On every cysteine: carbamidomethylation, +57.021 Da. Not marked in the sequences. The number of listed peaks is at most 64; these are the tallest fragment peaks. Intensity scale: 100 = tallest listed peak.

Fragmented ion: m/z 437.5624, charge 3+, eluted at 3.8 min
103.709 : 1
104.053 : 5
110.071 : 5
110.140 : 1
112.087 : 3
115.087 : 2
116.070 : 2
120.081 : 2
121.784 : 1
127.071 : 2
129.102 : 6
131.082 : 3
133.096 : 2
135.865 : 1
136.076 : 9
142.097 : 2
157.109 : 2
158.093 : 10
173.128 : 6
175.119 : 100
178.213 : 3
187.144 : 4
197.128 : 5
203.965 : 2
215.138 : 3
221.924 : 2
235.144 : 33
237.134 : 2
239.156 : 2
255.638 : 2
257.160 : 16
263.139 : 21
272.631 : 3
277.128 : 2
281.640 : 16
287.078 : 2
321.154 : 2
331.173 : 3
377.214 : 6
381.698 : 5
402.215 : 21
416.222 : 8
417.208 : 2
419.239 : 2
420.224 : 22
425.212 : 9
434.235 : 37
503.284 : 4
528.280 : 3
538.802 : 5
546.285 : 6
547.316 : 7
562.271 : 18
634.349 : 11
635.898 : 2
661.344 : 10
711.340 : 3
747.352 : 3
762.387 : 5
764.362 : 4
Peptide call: KTQTSMSLGTTR
Est. probability: 99%
Lower-ranked matches: none
Mods: none; Molecular formula: C52H95N17O20S; Precursor error: -0.5 ppm; Intensity explained: 43%; Bonds covered: 6 of 11; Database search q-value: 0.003; Stretches of unproven order: K1-S5
Fragment assignments: y1 175.119, y3 377.214, y4 434.235, y5 547.316, y6 634.349, b5 546.285, b7 764.362, y1-H2O 157.109, y1-NH3 158.093, y4-H2O 416.222, y4-NH3 417.208, b5-H2O 528.280, imm M 104.053, imm R-NH3 112.087

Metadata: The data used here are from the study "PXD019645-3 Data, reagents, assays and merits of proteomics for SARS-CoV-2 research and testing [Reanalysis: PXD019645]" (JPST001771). Conditions of this sample: material: cells. For digestion, trypsin was used. Acquisition instrument: Orbitrap Fusion Lumos.